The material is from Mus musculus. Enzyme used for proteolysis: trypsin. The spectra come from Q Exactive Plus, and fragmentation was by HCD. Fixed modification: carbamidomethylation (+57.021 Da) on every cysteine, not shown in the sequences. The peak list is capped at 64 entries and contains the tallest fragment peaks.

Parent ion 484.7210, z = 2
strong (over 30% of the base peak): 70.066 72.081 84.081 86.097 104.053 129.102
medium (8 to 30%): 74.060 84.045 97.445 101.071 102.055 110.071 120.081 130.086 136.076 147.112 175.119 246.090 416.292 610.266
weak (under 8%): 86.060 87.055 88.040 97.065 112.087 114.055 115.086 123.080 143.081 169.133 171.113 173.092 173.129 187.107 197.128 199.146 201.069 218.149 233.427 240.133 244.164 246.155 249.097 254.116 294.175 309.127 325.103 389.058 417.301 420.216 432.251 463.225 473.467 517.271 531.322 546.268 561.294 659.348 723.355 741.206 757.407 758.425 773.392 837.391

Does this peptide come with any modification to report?
The answer is yes: oxidation on M4.

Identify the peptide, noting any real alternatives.
MNLM[Oxidation]NMAK
Posterior probability: 95%

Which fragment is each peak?
147.112 [y1], 218.149 [y2], 610.266 [y5], 723.355 [y6], 837.391 [y7], 246.090 [b2], 129.102 [y1-H2O], 130.086 [y1-NH3], 546.268 [y5-CH4SO], 659.348 [y6-CH4SO], 773.392 [y7-CH4SO], 84.081 [imm(K-NH3)], 86.097 [imm(L/I)], 87.055 [imm(N)], 104.053 [imm(M)]

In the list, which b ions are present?
b2.

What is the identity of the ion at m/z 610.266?
The peak at m/z 610.266 is y5: the last 5 residues (MNMAK), charge 1+.

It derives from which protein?
Protein RUFY3 (Rufy3, Q9D394), residues 70 to 77 (not unique: other genes encoding it, 1).